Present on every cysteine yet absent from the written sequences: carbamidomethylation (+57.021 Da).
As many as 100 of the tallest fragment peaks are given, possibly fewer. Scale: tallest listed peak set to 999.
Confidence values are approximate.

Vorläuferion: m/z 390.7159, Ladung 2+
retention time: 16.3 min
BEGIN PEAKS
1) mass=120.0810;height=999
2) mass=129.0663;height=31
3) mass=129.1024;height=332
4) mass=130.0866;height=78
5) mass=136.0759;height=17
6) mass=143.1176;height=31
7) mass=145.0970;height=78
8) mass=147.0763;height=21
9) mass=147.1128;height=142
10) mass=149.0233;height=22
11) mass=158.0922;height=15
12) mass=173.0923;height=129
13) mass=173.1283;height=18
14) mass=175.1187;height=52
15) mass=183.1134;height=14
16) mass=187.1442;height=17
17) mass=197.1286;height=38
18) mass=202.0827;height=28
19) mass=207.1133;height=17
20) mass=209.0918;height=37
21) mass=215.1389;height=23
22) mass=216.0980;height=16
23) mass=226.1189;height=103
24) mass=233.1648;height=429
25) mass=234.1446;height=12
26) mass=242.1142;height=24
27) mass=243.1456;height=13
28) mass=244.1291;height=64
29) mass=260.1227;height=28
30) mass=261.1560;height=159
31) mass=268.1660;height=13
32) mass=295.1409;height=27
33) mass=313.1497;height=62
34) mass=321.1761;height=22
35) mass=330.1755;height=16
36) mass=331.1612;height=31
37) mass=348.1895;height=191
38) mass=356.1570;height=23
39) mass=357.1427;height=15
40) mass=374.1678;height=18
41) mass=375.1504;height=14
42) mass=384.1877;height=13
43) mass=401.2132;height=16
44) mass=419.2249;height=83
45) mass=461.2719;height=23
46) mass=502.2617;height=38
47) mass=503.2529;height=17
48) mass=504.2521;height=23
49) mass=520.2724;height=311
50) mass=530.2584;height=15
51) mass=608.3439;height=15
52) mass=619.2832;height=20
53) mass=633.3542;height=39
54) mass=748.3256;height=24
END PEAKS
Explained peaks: 147.1128 y1 +K | 348.1895 y3 +SN | 419.2249 y4 +A | 633.3542 y6 +IT | 261.1560 b2 +FI | 520.2724 b5 +TAS | 129.1024 y1-H2O | 130.0866 y1-NH3 | 244.1291 y2-NH3 | 330.1755 y3-H2O | 331.1612 y3-NH3 | 401.2132 y4-H2O | 503.2529 y5-NH3 | 243.1456 b2-H2O | 502.2617 b5-H2O | 233.1648 a2 | 145.0970 int(TA-CO) | 173.0923 int(TA) | 187.1442 int(IT-CO) | 197.1286 int(IT-H2O) | 202.0827 int(SN) | 215.1389 int(IT) | 242.1142 int(TAS-H2O) | 260.1227 int(TAS) | 374.1678 int(TASN) | 120.0810 immonium F
Sequence: FITASNK
Confidence: 0.99
PTMs: none
Formula: C35H57N9O11
Calculated mass: 779.4178 Da
Precursor error: -0.6 ppm
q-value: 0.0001
Taxon: Mus musculus
Neutral mass: 779.417 Da
Order not shown by the fragments: none

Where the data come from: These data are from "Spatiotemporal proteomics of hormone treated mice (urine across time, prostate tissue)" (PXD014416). Species: Mus musculus. The sample: material: prostate; treatment: untreated; time: 8 weeks. Protein cleavage by trypsin. Run on Q Exactive, fragmented with HCD.